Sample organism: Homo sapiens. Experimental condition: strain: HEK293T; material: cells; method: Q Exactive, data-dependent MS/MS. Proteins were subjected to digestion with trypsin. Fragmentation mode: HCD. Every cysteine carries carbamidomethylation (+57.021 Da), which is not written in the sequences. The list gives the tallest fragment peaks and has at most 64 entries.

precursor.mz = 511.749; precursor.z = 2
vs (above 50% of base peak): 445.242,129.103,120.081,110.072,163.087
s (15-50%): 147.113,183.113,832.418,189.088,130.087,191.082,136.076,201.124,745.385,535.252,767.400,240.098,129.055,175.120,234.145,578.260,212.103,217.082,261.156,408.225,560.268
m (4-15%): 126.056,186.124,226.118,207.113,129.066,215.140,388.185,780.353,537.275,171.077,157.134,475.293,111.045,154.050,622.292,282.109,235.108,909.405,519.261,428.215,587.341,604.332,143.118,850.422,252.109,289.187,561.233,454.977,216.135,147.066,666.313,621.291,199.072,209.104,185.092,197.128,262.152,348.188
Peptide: [Carbamyl]-FSGKDPNSK
Confidence: firm, 99%
Modified residues: carbamylation on the N-terminus
Bonds covered: 7 of 8
Protein: DNA-dependent protein kinase catalytic subunit (PRKDC, P78527)
Location: 2260-2268
Measured neutral mass: 1021.483 Da
Annotation: {"445.242": "y4+", "129.103": "y1-H2O+", "120.081": "imm(F)", "163.087": "a1+", "147.113": "y1+", "832.418": "y8+", "130.087": "y1-NH3+", "191.082": "b1+", "745.385": "y7+", "234.145": "y2+", "578.260": "b5+", "560.268": "y5+", "388.185": "int. SGKD", "428.215": "y4-NH3+", "561.233": "b5-NH3+", "216.135": "y2-H2O+", "348.188": "y3+"}